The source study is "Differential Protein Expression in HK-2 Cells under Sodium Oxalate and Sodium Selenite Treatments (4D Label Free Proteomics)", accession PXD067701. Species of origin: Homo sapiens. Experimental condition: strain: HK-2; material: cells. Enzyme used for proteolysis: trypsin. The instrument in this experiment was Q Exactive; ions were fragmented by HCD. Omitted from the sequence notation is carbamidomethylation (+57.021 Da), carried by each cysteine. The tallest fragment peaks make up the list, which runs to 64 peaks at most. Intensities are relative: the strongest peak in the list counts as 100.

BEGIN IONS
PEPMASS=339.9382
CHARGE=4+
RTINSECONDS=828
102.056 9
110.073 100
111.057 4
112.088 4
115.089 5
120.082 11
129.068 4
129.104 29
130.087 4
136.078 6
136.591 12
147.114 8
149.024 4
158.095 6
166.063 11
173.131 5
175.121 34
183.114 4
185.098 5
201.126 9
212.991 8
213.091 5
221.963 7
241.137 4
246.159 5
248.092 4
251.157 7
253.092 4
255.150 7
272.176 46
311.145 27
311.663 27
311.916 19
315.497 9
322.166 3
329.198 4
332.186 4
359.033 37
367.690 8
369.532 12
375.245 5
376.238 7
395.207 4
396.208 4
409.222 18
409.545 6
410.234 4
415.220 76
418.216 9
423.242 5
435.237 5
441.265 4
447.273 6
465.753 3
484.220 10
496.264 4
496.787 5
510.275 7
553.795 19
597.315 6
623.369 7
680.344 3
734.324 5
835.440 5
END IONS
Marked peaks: 110.073 -> imm H; 112.088 -> imm R-NH3; 136.591 -> y2²⁺; 158.095 -> y1-NH3; 175.121 -> y1; 213.091 -> int PD; 251.157 -> b2; 255.150 -> y2-NH3; 272.176 -> y2; 367.690 -> b6²⁺; 369.532 -> y9³⁺; 409.222 -> y7-H2O²⁺; 415.220 -> y10³⁺; 465.753 -> b8-H2O²⁺; 484.220 -> int DRPD; 553.795 -> y9²⁺; 623.369 -> y5
What it could be:
* IHDRPDITHPR (99%)
Calculated mass: 1355.7058 Da
Error: +13.1 ppm
Protein's organism: Homo sapiens
Measured neutral mass: 1355.724 Da